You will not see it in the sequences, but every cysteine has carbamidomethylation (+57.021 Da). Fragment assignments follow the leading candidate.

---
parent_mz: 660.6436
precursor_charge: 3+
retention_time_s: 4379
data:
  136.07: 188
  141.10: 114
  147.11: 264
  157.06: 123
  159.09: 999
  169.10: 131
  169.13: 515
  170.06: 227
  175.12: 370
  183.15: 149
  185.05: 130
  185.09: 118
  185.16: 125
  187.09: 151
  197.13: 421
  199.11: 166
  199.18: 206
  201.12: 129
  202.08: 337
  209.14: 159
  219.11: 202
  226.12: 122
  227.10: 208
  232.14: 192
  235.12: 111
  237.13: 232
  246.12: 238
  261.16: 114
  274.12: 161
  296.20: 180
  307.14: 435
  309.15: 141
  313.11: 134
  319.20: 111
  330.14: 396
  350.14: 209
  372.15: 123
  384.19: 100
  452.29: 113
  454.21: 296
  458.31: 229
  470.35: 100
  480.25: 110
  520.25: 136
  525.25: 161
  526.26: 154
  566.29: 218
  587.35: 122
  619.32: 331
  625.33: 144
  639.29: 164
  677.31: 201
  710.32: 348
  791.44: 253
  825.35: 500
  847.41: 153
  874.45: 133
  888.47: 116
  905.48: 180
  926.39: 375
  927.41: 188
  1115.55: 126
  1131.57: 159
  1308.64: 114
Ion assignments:
mz,ion
147.11,y1 +K
307.14,y2 +C
454.21,y3 +F
525.25,y4 +A
639.29,y5 +N
710.32,y6 +A
825.35,y7 +D
926.39,y8 +T
202.08,b2 +SN
330.14,b3 +Q
526.26,b5 +PV
625.33,b6 +V
185.05,b2-NH3
313.11,b3-NH3
296.20,internal PVV
372.15,internal DANA
452.29,internal PVVGV
159.09,W immonium
Rank 1: SNQPVVGVSWTDANAFCK
Match confidence: 99%
Other contenders: none found
Mods: only the fixed ones; Elemental formula: C86H130N24O28S; Precursor mass error: -5.9 ppm; Cleavages seen: 12 of 17; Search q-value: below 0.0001; Order not shown by the fragments: S1-N2, P4-V5, G7-W10

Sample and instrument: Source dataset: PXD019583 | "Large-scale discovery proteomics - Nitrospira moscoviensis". The origin of the sample is Nitrospira moscoviensis. Conditions of this sample: run type: fraction series; strain: M-1; genome: NZ_CP011801.1; material: cells; medium: NOB mineral salts medium with nitrite; setting: membrane bioreactor, steady state; extract: soluble protein fraction, high pH reversed-phase fractionated; fraction: high pH fraction 6. Digested with trypsin. Source instrument: Q Exactive.